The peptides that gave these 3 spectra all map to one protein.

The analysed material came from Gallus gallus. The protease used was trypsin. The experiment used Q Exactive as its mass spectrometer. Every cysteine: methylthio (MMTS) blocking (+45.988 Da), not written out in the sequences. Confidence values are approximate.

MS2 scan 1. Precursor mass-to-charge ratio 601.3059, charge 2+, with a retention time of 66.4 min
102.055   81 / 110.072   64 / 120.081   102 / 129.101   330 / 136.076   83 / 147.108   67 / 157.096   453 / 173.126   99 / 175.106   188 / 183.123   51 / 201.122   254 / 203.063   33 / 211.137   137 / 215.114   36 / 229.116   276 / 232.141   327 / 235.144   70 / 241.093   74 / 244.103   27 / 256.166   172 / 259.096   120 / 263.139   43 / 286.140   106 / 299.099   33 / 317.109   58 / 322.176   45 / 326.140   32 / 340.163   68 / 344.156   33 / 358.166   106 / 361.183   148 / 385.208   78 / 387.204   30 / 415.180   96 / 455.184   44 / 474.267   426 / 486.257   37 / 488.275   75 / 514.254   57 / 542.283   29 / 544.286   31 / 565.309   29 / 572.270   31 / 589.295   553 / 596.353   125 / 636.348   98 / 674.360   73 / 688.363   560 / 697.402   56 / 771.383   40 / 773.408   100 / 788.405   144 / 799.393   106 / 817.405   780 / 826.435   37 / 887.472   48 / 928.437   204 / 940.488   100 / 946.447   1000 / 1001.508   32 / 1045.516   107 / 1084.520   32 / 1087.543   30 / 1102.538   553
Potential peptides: {"VGVEEVDLEGR": "99%"}
Fragment matches: {"102.055": "E immonium", "129.101": "a2", "157.096": "b2", "201.122": "internal VE-CO", "215.114": "y2-NH3", "229.116": "internal VE", "232.141": "y2", "256.166": "b3", "286.140": "internal GVE", "344.156": "y3-NH3", "361.183": "y3", "385.208": "b4", "415.180": "internal GVEE", "474.267": "y4", "486.257": "a5", "514.254": "b5", "572.270": "y5-NH3", "589.295": "y5", "688.363": "y6", "799.393": "y7-H2O", "817.405": "y7", "928.437": "y8-H2O", "946.447": "y8", "1045.516": "y9", "1084.520": "y10-H2O", "1102.538": "y10"}

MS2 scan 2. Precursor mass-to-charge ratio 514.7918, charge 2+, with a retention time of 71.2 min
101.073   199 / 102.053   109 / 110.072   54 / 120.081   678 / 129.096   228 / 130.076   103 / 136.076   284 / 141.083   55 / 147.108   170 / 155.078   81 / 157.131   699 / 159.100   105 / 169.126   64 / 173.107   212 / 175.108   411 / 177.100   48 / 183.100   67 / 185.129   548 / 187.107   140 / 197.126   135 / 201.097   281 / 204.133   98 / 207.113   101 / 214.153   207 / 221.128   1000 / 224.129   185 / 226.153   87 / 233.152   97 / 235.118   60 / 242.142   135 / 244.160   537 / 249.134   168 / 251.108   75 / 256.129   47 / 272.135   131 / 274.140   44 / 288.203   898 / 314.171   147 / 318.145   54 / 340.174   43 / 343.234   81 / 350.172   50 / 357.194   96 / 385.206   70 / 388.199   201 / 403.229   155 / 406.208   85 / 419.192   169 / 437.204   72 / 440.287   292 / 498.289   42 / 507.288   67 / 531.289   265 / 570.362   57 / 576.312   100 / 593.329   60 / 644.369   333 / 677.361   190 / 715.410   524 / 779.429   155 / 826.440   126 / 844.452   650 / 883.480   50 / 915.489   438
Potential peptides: {"LAEALQDLR": "99%"}
Fragment matches: {"157.131": "a2", "185.129": "b2", "288.203": "y2", "314.171": "b3", "385.206": "b4", "403.229": "y3", "498.289": "b5", "531.289": "y4", "644.369": "y5", "715.410": "y6", "826.440": "y7-H2O", "844.452": "y7", "915.489": "y8"}

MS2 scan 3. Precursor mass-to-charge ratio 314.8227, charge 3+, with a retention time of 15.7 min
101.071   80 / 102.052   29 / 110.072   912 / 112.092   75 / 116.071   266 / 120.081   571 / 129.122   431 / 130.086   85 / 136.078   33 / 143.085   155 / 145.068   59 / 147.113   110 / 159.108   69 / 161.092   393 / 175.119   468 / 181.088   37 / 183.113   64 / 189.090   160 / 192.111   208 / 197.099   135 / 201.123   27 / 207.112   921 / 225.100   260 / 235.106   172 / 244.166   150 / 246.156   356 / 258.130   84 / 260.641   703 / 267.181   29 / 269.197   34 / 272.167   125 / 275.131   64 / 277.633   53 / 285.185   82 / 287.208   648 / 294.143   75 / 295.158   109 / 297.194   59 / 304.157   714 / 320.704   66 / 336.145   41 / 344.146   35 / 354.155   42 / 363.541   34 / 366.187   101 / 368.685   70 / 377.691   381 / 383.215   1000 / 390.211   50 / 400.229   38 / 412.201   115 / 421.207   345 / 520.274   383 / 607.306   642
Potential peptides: {"TSFSHHAR": "99%"}
Fragment matches: {"110.072": "H immonium", "120.081": "F immonium", "161.092": "a2", "175.119": "y1", "189.090": "b2", "192.111": "y3^2", "207.112": "internal SF-CO", "225.100": "internal SH", "235.106": "internal SF", "246.156": "y2", "260.641": "y4^2", "304.157": "y5^2", "366.187": "y3-NH3", "368.685": "y6-H2O^2", "377.691": "y6^2", "383.215": "y3", "412.201": "y7-H2O^2", "421.207": "y7^2", "520.274": "y4", "607.306": "y5"}

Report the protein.
Lamin-A (LMNA, P13648).

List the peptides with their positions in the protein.
LAEALQDLR (240-248), TSFSHHAR (429-436), VGVEEVDLEGR (441-451).

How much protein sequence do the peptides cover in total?
The peptides include 28 of the 657 residues of the protein (4%).